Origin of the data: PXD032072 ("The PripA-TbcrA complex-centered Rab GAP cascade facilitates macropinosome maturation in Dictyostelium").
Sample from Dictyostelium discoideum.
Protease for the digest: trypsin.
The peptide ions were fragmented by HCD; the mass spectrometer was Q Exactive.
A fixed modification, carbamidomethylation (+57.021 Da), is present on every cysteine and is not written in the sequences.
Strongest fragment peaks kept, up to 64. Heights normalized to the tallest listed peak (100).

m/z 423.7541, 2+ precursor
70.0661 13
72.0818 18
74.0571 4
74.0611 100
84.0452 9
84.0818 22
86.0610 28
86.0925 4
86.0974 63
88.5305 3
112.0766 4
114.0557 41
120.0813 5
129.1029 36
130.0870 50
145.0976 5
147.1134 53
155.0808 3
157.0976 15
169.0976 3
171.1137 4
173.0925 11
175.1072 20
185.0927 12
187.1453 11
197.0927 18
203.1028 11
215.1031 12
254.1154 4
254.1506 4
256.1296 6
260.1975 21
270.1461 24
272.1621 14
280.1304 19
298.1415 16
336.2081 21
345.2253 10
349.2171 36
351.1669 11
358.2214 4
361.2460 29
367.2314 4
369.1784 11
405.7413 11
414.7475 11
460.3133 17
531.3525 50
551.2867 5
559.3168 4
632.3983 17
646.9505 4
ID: (ac)-ATTAVTLK
Estimated confidence: 0.99
Molecular formula: C37H67N9O13
Theoretical neutral mass: 845.4858 Da
Mass error: +9.2 ppm
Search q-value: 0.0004
Protein: Small ribosomal subunit protein eS19 (rps19, Q54X51)
Protein's organism: Dictyostelium discoideum
Observed mass: 845.494 Da
Annotation:
70.0661 13 n/a
72.0818 18 imm. V
74.0571 4 n/a
74.0611 100 imm. T
84.0452 9 n/a
84.0818 22 imm. K-NH3
86.0610 28 a1
86.0925 4 n/a
86.0974 63 imm. L/I
88.5305 3 n/a
112.0766 4 n/a
114.0557 41 b1
120.0813 5 n/a
129.1029 36 y1-H2O
130.0870 50 y1-NH3
145.0976 5 internal-TA-CO
147.1134 53 y1
155.0808 3 internal-TA-H2O
157.0976 15 n/a
169.0976 3 n/a
171.1137 4 internal-AV
173.0925 11 internal-TA
175.1072 20 internal-TT-CO
185.0927 12 internal-TT-H2O
187.1453 11 n/a
197.0927 18 b2-H2O
203.1028 11 internal-TT
215.1031 12 b2
254.1154 4 n/a
254.1506 4 internal-TAV-H2O
256.1296 6 n/a
260.1975 21 y2
270.1461 24 n/a
272.1621 14 internal-TAV
280.1304 19 n/a
298.1415 16 b3-H2O
336.2081 21 n/a
345.2253 10 n/a
349.2171 36 n/a
351.1669 11 n/a
358.2214 4 y7-H2O^2
361.2460 29 y3
367.2314 4 y7^2
369.1784 11 b4-H2O
405.7413 11 n/a
414.7475 11 precursor-H2O^2
460.3133 17 y4
531.3525 50 y5
551.2867 5 n/a
559.3168 4 n/a
632.3983 17 y6
646.9505 4 n/a